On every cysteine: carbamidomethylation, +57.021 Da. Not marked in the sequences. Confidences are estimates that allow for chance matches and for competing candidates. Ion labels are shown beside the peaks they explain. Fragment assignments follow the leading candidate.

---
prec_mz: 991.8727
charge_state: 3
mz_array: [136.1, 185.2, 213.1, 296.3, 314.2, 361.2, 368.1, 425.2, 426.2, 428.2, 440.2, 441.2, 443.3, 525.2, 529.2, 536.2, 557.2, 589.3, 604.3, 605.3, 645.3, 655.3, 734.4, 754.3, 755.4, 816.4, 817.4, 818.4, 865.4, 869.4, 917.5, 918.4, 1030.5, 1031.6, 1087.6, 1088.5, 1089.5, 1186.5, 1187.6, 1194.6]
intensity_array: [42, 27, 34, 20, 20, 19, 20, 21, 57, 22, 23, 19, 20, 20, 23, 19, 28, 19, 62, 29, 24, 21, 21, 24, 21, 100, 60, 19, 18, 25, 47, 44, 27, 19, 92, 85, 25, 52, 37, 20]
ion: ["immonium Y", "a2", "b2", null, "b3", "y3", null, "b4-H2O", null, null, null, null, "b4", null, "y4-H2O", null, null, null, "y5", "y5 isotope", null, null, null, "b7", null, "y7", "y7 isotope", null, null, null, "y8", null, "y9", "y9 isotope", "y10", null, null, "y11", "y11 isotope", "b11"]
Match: VITEPTLNPQTIFGYLVGITPDGWTLK
Match confidence: fairly high
Modified residues: none | Molecular formula: C140H217N31O40 | Theoretical neutral mass: 2972.5899 Da | Precursor error: +2.1 ppm | Bonds covered: 12 of 26 | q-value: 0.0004 | From protein: Photosystem I reaction center subunit XI (Tery_2485, Q111Y1) | Observed mass: 2972.596 Da

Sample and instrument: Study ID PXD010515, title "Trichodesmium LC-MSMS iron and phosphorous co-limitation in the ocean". Sample: Trichodesmium erythraeum IMS101. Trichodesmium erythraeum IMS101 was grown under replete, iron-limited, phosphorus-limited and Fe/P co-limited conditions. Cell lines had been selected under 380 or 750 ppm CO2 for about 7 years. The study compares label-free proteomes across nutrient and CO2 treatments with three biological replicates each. Conditions of this sample: strain: IMS101. Protease used: trypsin. Instrument for these spectra: Orbitrap Fusion. Fragments were measured at unit resolution, so match them within 0.5 m/z.